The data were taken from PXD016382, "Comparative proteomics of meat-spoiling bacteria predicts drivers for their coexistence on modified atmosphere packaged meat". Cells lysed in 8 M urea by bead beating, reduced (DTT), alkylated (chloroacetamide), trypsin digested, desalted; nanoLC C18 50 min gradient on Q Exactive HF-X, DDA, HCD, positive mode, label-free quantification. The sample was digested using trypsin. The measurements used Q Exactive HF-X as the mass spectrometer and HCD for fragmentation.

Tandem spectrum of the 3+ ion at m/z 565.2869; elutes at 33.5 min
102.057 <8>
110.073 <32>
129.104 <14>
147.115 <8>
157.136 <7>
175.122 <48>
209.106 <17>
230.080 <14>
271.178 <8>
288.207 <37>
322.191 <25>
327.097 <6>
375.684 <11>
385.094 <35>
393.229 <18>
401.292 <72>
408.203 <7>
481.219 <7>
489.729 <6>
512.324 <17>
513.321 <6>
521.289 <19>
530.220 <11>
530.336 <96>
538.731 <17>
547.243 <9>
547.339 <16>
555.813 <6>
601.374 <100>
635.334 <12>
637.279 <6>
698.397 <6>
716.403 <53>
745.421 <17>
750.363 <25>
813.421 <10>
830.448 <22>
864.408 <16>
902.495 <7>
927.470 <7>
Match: IAHAQNDNNDAELLR 99%
PTMs: none | Molecular formula: C69H112N24O26 | Theoretical neutral mass: 1692.8180 Da | Precursor error: +12.3 ppm | Cleavages seen: 12 of 14 | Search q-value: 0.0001 | Measured neutral mass: 1692.839 Da | Stretches of unproven order: I1-H3
Peak identities:
  175.122 y1
  288.207 y2
  401.292 y3
  530.336 y4
  601.374 y5
  716.403 y6
  830.448 y7
  322.191 b3
  393.229 b4
  521.289 b5
  635.334 b6
  750.363 b7
  375.684 b7²⁺
  864.408 b8
  489.729 b9²⁺
  547.243 b10²⁺
  271.178 y2-NH3
  512.324 y4-H2O
  698.397 y6-H2O
  813.421 y7-NH3
  927.470 y8-NH3
  481.219 b9-NH3²⁺
  538.731 b10-NH3²⁺
  157.136 a2
  209.106 int(AH)
  230.080 int(ND)
  408.203 int(AHAQ)
  102.057 immonium E
  110.073 immonium H